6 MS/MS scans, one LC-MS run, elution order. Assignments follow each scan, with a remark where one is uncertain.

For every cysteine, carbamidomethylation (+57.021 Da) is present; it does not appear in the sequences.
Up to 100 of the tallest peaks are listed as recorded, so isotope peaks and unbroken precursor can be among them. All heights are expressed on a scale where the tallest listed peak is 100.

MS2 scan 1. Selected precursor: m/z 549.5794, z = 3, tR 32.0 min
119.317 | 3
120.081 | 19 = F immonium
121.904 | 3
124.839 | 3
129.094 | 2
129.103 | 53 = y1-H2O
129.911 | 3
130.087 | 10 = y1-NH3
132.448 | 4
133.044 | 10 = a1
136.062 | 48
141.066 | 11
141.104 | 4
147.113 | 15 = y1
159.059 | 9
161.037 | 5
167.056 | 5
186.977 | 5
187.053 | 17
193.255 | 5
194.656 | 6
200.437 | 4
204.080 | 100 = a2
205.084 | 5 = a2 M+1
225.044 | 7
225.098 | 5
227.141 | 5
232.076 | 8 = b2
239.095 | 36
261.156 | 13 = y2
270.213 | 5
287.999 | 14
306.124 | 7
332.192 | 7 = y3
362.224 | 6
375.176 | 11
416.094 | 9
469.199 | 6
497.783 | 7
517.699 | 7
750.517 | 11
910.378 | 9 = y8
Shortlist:
1. CAPASHLSDNDFANK (0.90)
Molecular formula: C68H103N21O25S
Bonds covered: 5 of 14
Neutral mass: 1645.716 Da

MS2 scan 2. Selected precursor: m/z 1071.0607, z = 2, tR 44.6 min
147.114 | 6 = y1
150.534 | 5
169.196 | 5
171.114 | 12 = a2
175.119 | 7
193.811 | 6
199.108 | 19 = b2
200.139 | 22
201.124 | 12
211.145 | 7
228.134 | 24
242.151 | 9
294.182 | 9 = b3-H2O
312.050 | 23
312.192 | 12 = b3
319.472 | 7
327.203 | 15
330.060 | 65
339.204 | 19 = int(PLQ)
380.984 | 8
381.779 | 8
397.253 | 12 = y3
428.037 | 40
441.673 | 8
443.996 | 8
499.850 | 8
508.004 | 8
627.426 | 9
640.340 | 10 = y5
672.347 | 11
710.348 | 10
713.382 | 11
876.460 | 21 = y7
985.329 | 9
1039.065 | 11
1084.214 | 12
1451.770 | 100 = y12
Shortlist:
1. TPLQSYPLDIHHVQDHLK (0.90)
Molecular formula: C97H149N27O28
Bonds covered: 7 of 17
Neutral mass: 2140.107 Da

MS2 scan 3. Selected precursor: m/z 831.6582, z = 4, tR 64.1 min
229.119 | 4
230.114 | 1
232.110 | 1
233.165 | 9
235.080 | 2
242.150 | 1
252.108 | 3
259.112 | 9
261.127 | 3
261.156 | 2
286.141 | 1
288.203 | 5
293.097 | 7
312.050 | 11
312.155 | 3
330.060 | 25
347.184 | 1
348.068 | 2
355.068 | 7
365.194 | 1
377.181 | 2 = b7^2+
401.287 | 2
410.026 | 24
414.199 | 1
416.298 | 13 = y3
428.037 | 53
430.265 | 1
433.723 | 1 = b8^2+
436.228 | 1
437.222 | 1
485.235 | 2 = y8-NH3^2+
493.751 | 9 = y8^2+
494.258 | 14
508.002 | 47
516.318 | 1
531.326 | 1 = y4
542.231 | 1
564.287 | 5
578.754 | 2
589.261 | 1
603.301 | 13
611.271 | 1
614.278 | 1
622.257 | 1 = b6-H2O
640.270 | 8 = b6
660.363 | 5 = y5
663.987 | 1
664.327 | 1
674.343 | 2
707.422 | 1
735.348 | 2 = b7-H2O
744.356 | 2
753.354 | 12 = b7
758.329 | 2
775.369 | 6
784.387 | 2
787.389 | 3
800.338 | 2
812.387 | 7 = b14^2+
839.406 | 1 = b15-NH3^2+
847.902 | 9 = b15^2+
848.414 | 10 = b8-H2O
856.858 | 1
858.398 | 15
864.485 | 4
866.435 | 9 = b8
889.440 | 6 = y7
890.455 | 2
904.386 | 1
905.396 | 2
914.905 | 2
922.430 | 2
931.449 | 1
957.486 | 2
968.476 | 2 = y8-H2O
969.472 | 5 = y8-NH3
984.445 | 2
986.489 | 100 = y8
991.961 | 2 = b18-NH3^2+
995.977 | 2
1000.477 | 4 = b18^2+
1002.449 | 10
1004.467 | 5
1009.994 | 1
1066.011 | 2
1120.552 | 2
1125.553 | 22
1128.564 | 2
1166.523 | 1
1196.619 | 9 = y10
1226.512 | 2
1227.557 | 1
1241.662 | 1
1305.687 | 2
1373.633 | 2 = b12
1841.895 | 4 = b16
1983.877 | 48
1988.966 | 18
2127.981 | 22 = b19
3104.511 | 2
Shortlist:
1. HATNSELLCEAFLHAFTGQPLPNDEDLRK (0.99)
Molecular formula: C145H223N41O47S
Bonds covered: 14 of 28
Neutral mass: 3322.604 Da

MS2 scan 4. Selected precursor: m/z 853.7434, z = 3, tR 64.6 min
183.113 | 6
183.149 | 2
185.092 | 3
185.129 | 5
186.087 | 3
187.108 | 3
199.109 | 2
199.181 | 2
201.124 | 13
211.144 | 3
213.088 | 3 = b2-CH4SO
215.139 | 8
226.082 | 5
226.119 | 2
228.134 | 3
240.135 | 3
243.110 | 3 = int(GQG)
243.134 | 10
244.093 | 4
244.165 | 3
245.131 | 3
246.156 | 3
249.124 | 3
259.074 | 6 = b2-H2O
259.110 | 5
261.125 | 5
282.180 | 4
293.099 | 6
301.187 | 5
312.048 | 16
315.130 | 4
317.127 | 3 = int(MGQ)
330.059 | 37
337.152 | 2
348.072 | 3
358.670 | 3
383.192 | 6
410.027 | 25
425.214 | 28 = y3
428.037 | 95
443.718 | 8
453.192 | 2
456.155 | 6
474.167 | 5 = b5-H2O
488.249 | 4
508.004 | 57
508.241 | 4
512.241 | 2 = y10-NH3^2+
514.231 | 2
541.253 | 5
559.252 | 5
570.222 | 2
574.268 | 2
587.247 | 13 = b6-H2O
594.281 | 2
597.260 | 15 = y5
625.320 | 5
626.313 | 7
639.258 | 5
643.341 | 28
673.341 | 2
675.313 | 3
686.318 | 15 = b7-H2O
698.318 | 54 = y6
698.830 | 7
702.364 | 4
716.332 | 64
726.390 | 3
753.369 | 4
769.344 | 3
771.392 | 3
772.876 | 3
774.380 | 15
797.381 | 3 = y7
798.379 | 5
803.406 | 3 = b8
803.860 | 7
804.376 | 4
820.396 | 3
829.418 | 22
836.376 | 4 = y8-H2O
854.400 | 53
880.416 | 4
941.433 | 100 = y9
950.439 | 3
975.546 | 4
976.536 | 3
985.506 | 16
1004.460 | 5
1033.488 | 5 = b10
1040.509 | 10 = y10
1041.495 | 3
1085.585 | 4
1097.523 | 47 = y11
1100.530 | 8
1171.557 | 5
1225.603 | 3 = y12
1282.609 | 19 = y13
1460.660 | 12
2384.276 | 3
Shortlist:
1. EM(+15.99)GTGLVVTELMGQGVSGVTGDYSR (0.90)
Molecular formula: C106H175N29O40S2
Bonds covered: 11 of 24
Neutral mass: 2558.208 Da

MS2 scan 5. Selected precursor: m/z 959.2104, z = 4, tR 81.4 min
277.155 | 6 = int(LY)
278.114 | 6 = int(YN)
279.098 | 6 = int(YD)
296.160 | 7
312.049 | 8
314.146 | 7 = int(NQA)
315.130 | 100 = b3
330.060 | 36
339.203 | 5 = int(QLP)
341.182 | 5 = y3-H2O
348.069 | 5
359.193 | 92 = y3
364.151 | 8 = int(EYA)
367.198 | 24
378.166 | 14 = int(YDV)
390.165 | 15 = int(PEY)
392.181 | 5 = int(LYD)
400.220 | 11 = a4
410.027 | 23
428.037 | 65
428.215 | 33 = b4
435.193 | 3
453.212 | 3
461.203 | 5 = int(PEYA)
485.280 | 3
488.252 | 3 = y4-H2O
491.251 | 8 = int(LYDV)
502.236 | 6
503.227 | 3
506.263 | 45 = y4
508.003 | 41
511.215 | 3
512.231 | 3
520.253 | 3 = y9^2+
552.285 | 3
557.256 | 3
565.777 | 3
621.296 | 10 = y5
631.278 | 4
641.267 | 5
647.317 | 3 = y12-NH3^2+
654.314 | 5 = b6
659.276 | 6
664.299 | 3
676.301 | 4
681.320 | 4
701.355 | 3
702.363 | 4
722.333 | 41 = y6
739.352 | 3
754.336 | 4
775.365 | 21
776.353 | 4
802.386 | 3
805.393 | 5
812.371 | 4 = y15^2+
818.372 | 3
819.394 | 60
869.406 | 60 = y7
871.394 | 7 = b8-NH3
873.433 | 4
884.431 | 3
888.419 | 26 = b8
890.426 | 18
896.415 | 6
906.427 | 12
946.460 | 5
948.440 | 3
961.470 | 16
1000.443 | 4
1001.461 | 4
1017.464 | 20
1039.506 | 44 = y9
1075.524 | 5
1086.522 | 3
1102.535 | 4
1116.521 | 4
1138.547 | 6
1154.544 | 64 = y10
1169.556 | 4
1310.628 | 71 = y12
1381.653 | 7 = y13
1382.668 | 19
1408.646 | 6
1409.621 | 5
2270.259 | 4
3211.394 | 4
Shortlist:
1. ADQLPEYATNVNQLYDVLYNQAGVDGLFTDFPDK (0.90)
Molecular formula: C173H253N41O58
Bonds covered: 14 of 33
Neutral mass: 3832.812 Da

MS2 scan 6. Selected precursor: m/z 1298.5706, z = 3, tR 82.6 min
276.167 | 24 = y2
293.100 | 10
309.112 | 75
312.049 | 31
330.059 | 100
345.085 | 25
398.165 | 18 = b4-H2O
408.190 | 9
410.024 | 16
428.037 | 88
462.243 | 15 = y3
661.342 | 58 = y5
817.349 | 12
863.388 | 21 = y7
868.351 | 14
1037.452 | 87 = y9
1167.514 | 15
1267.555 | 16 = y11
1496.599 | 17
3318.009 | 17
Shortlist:
1. GETQINDMLTGYGQWEYNVQANNTESSSDQAWTR (0.60)
2. anything else (0.40)
Neutral mass: 3892.690 Da

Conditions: Runs appear to be phosphoproteomic analyses (HAMMOC phosphopeptide enrichment) of Klebsiella pneumoniae and a magA-related sample. Cleaved with trypsin.